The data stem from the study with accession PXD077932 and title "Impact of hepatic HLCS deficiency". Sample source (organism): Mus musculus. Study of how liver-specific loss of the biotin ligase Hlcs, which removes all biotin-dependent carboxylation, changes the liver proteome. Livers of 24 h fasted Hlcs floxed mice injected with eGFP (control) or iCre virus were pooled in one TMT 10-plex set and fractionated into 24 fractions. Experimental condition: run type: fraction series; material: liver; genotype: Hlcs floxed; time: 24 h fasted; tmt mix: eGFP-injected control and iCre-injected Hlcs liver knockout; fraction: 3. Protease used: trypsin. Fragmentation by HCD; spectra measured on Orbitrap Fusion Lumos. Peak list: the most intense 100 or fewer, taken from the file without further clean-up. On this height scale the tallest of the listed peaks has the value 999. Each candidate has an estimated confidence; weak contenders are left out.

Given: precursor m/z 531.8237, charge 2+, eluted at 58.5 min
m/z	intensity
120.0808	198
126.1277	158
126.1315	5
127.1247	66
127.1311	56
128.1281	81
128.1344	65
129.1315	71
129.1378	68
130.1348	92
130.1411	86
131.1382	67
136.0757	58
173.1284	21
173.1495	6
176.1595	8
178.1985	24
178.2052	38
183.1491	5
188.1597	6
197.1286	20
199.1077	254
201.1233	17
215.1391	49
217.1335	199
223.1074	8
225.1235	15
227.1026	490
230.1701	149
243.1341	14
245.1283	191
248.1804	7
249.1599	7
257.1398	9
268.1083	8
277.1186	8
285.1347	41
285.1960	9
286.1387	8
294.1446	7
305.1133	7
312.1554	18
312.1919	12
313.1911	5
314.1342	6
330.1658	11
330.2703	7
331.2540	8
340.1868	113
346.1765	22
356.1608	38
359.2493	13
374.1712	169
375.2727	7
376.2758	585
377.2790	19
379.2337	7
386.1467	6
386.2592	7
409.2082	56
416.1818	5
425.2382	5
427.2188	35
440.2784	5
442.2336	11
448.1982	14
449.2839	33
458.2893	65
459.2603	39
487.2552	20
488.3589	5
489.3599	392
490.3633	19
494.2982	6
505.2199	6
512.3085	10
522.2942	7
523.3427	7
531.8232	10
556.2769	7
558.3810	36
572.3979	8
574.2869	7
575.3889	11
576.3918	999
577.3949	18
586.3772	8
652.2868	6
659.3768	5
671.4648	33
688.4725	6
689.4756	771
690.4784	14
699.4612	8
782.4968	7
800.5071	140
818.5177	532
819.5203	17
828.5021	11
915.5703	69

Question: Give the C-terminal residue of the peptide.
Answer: K (lysine).

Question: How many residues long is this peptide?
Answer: It has 7 residues.

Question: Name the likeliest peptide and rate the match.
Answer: FPELSLK[TMT6plex]
Est. probability: 0.99

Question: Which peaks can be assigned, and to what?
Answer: 120.08 [F immonium]; 126.13 [reporter]; 126.13 [reporter]; 127.12 [reporter]; 127.13 [reporter]; 128.13 [reporter]; 128.13 [reporter]; 129.13 [reporter]; 129.14 [reporter]; 130.13 [reporter]; 130.14 [reporter]; 131.14 [reporter]; 173.13 [int(LS-28)]; 199.11 [int(PE-28)]; 201.12 [int(LS)]; 215.14 [int(EL-28)]; 217.13 [a2]; 225.12 [int(EL-18)]; 227.10 [int(PE)]; 230.17 [cleaved tag]; 243.13 [int(EL)]; 245.13 [b2]; 312.16 [int(ELS-18)]; 330.17 [int(ELS)]; 340.19 [int(PEL)]; 346.18 [a3]; 356.16 [b3-18]; 359.25 [y1-17]; 374.17 [b3]; 376.28 [y1]; 377.28 [y1 iso1]; 427.22 [int(PELS)]; 449.28 [y6-18^2]; 458.29 [y6^2]; 459.26 [a4]; 487.26 [b4]; 489.36 [y2]; 490.36 [y2 iso1]; 531.82 [parent^2]; 556.28 [b5-18]; 558.38 [y3-18]; 574.29 [b5]; 576.39 [y3]; 577.39 [y3 iso1]; 671.46 [y4-18]; 689.48 [y4]; 690.48 [y4 iso1]; 800.51 [y5-18]; 818.52 [y5]; 819.52 [y5 iso1]; 915.57 [y6]